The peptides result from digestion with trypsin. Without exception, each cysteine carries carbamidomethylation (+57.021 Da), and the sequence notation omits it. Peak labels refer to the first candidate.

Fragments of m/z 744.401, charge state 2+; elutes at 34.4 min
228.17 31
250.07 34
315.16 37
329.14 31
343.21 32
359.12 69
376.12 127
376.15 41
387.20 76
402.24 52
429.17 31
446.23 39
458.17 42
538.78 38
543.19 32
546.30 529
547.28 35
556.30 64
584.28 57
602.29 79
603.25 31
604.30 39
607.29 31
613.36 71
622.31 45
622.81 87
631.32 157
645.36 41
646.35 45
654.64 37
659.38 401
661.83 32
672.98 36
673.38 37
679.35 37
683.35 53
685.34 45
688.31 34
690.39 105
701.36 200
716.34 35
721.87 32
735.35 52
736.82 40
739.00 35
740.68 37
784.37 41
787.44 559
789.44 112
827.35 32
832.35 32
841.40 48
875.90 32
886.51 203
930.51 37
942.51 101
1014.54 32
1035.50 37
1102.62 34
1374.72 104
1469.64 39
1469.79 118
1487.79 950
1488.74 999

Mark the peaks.
387.20 (b3), 402.24 (y3), 546.30 (y5), 584.28 (b5-H2O), 602.29 (b5), 622.31 (y11-H2O++), 622.81 (y11-NH3++), 631.32 (y11++), 659.38 (y6), 679.35 (y12-NH3++), 683.35 (b6-H2O), 701.36 (b6), 787.44 (y7), 886.51 (y8), 942.51 (b8), 1374.72 (y12), 1487.79 (prec)

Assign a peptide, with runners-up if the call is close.
LLCSQVQIGSQVR (prob. 99%)

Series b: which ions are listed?
b3, b5, b6 and b8.